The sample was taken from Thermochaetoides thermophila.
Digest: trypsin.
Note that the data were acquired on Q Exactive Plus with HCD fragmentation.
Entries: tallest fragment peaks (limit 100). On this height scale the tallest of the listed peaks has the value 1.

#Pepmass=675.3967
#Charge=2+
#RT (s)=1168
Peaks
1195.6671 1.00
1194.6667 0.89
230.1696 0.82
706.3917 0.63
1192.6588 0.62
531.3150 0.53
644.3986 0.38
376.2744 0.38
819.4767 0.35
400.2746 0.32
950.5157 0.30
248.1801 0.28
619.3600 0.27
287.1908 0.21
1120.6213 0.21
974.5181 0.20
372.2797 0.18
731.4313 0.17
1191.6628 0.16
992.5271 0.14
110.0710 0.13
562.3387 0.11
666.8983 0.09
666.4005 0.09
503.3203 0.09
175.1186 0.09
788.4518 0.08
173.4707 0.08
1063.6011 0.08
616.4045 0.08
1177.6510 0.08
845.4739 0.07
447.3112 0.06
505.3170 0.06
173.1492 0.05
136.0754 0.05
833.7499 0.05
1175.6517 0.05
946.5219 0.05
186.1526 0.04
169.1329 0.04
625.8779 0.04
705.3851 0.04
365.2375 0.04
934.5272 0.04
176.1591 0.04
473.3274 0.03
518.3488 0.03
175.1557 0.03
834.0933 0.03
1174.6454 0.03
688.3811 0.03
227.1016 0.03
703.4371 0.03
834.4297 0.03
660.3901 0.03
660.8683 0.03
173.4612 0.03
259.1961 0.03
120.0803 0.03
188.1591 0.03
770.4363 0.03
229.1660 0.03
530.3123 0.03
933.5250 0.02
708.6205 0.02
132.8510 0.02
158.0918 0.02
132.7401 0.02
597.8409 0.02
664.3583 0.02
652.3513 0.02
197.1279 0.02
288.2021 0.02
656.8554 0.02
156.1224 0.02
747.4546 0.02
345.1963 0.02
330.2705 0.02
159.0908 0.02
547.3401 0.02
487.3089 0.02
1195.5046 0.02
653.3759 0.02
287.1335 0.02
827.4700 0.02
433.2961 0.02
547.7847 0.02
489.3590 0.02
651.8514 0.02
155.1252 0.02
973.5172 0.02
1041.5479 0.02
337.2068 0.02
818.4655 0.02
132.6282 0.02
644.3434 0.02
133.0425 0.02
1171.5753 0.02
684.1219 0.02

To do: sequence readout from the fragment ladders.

With a charge of 2+, the precursor at m/z 675.3967 amounts to 1348.779 Da as a neutral molecule.

y ions in order from the C-terminus, measured from water plus a proton (19.018):
y1 376.2744: +357.2566 = K(+229.16)
y2 505.3170: +129.0426 = E
y3 562.3387: +57.0217 = G
y4 619.3600: +57.0213 = G
y5 706.3917: +87.0317 = S
y6 819.4767: +113.0850 = L/I
y7 950.5157: +131.0390 = M
y8 1063.6011: +113.0854 = L/I
Remaining mass between the last y ion and MH+: 286.19 = G with the terminal +229.16

b series read N-terminus first; origin at a proton (1.007):
b1 287.1908: +286.1835 = G with the terminal +229.16
b2 400.2746: +113.0838 = L/I
b3 531.3150: +131.0404 = M
b4 644.3986: +113.0836 = L/I
b5 731.4313: +87.0327 = S
b6 788.4518: +57.0205 = G
b7 845.4739: +57.0221 = G
b8 974.5181: +129.0442 = E
Subtract the last b ion from the whole peptide (MH+, less water): 357.26 = K(+229.16)

The match is the peptide [TMT6plex]-GLMISGGEK[TMT6plex]. Its calculated mass is 1348.779 Da. The mass differences alone cannot distinguish L from I.

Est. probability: 99%
Explained peaks:
whole tag: 230.1696
y5: 706.3917
b3: 531.3150
b4: 644.3986
y1: 376.2744
y6: 819.4767
b2: 400.2746
y7: 950.5157
y4: 619.3600
b1: 287.1908
b8: 974.5181
a2: 372.2797
b5: 731.4313
y3: 562.3387
a3: 503.3203
b6: 788.4518
y8: 1063.6011
a4: 616.4045
b7: 845.4739
y2: 505.3170
a8: 946.5219
y5-18: 688.3811
a5: 703.4371
a1: 259.1961
b6-18: 770.4363
y2-18: 487.3089
b7-18: 827.4700